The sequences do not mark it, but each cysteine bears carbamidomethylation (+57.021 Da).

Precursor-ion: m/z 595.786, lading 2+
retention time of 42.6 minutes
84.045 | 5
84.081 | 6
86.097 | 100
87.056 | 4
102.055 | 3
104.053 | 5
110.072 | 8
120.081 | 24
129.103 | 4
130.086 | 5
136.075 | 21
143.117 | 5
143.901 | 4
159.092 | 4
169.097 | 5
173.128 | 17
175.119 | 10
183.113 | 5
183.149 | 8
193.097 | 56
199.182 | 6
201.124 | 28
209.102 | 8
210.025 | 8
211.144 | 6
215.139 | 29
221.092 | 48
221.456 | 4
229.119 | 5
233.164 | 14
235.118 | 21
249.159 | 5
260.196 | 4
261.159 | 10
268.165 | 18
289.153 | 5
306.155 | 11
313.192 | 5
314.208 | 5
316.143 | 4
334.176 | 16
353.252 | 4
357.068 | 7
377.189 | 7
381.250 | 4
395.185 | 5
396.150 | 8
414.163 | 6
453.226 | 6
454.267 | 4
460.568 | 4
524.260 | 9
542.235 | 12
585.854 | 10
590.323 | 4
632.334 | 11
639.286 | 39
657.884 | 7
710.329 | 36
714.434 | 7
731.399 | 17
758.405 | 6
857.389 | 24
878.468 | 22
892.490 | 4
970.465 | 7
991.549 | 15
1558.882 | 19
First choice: GYLFAPHAWE, 0.99
Mods: none
Monoisotopic mass: 1189.5556 Da
Cleavages seen: 5 of 9
Neutral mass: 1189.557 Da
Explained peaks: 542.24: y4 | 639.29: y5 | 710.33: y6 | 857.39: y7 | 221.09: b2 | 334.18: b3 | 193.10: a2 | 169.10: int AP | 209.10: int HA | 233.16: int LF-CO | 235.12: int PH | 261.16: int LF | 306.16: int APH | 395.19: int HAW | 453.23: int FAPH | 84.05: E-H2O immonium | 86.10: L/I immonium | 102.06: E immonium | 110.07: H immonium | 120.08: F immonium | 136.08: Y immonium | 159.09: W immonium

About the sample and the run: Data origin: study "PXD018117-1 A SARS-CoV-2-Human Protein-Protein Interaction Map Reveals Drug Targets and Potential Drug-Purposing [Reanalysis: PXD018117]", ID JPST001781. Protease for the digest: trypsin. Run on Q Exactive Plus.